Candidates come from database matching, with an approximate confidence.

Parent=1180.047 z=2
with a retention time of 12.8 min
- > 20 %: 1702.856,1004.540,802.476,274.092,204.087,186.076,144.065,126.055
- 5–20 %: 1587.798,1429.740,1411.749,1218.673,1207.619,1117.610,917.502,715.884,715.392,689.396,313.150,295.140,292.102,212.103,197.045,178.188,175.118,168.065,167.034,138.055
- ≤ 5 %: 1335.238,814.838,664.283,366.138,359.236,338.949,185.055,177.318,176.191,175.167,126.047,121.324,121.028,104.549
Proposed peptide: DSAPNTLSDLTTQALR, carrying O-linked sugar of composition HexNAc1Hex1NeuAc1 (+656.228 Da) at an undetermined site [good, 90%]
Observed mass: 2358.079 Da
Peaks accounted for: HexNAc fragment oxonium at 138.055; HexNAc fragment oxonium at 144.065; HexNAc-2H2O oxonium at 168.065; y1 at 175.118; b2-H2O at 185.055; HexNAc-H2O oxonium at 186.076; HexNAc oxonium at 204.087; PN internal at 212.103; NeuAc-H2O oxonium at 274.092; NeuAc oxonium at 292.102; PNT-H2O internal at 295.140; PNT internal at 313.150; y3 at 359.236; HexHexNAc oxonium at 366.138; y6 at 689.396; y13(2+) at 715.392; y7 at 802.476; y8 at 917.502; y9 at 1004.540; y10 at 1117.610; y11 at 1218.673; y13-H2O at 1411.749; y13 at 1429.740; Y0 at 1702.856

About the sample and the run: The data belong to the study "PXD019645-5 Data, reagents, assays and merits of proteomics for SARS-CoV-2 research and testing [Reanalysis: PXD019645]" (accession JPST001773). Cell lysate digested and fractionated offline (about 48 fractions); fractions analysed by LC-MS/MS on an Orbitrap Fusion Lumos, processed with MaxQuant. enzyme=trypsin. These spectra were measured on Orbitrap Fusion Lumos.